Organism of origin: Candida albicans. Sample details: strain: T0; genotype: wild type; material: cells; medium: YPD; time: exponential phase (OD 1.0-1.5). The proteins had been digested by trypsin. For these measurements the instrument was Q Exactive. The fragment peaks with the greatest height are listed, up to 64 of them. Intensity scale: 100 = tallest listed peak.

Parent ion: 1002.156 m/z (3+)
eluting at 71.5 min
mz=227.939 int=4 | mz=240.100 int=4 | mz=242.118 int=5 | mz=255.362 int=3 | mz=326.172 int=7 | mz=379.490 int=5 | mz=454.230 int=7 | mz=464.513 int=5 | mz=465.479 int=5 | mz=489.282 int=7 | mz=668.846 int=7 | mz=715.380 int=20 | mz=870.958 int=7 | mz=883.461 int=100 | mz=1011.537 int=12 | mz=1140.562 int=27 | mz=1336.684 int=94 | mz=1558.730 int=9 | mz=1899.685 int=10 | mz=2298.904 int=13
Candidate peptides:
- ASEVASFEQVDVSATFPVEQPAPE(+57.02)SGLR 0.30
Precursor neutral mass: 3003.446 Da
Fragment ions:
m/z 326.17: int. PVE
m/z 454.23: int. PVEQ
m/z 668.85: y12 2+
m/z 883.46: y8
m/z 1140.56: y10
m/z 1336.68: y12